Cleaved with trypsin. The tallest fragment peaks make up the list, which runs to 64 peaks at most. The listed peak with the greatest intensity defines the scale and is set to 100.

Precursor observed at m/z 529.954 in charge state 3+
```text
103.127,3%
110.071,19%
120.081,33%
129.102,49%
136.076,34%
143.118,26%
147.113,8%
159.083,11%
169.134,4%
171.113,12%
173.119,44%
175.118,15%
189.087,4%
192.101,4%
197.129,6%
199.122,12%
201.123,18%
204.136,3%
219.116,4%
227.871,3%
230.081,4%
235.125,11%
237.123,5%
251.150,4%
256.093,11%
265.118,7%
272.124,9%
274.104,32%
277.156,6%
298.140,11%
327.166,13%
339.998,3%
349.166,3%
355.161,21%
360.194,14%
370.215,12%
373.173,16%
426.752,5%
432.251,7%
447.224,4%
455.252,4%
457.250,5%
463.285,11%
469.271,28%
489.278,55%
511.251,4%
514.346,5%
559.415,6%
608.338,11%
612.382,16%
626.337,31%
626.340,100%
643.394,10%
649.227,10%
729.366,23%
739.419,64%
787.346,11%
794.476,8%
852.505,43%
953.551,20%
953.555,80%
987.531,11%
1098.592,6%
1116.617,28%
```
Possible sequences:
1) VGDTVYTLLHGASVR - 0.99
Intensity explained: 47%; Cleavages seen: 10 of 14; Measured neutral mass: 1586.840 Da
Ions assigned:
  110.071 Imm-H
  129.102 a2
  136.076 Imm-Y
  175.118 y1
  201.123 TV internal
  237.123 YT-CO internal
  251.150 LH internal
  256.093 GDT-H2O internal
  265.118 YT internal
  272.124 b3
  274.104 GDT internal
  355.161 b4-H2O
  370.215 y7++
  373.173 b4
  426.752 y8++
  432.251 y4
  489.278 y5
  608.338 y11++
  626.337 y6
  739.419 y7
  852.505 y8
  953.551 y9
  1098.592 y10-H2O
  1116.617 y10